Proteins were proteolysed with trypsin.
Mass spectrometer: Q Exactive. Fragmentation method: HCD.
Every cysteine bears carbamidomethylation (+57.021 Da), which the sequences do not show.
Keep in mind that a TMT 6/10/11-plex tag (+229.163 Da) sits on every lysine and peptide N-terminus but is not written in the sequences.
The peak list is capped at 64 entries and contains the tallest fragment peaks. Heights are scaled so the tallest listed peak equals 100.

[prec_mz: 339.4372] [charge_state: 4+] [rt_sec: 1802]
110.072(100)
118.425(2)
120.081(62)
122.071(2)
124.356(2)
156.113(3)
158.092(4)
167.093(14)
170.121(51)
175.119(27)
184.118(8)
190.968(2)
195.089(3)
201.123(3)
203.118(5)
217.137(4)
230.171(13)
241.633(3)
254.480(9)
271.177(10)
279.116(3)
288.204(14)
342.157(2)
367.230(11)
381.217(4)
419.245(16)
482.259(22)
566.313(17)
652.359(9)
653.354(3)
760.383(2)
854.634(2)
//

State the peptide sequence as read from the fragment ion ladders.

Precursor (4+) at m/z 339.4372: neutral mass 1353.720 Da.

The y-ion series, read from the C-terminus, with a start of 19.018 (water plus a proton):
y1 175.119: +156.101 = R
y2 288.204: +113.085 = L/I
y3 419.245: +131.041 = M
y4 566.313: +147.068 = F
Delta mass, final y ion to intact peptide (MH+): 788.41 = an unread stretch

b ions read from the N-terminal end; the starting point is a proton (1.007):
b1 367.230: +366.223 = H with the terminal +229.16
b2 482.259: +115.029 = D
b4 652.359: +170.100 = a gap (could be A + V, or G + L/I, in either order)

Across the two ladders, b 652.359 to the complement of y 566.313: 137.06 = H

Result: HD[170.100]HFMLR, incomplete where a mass is shown. L is written for L/I.

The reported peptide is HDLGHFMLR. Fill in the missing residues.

Gap 170.100 -> LG (170.106)
Total: 1353.718 Da calculated, 1353.720 Da from the precursor.

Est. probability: 0.99
Identified fragments:
| m/z | ion |
|---|---|
| 175.119 | y1 |
| 288.204 | y2 |
| 419.245 | y3 |
| 566.313 | y4 |
| 367.230 | b1 |
| 184.118 | b1^2+ |
| 482.259 | b2 |
| 241.633 | b2^2+ |
| 652.359 | b4 |
| 158.092 | y1-NH3 |
| 271.177 | y2-NH3 |
| 167.093 | GH-CO internal |
| 195.089 | GH internal |
| 279.116 | FM internal |
| 342.157 | GHF internal |
| 110.072 | immonium H |
| 120.081 | immonium F |
| 230.171 | cleaved tag |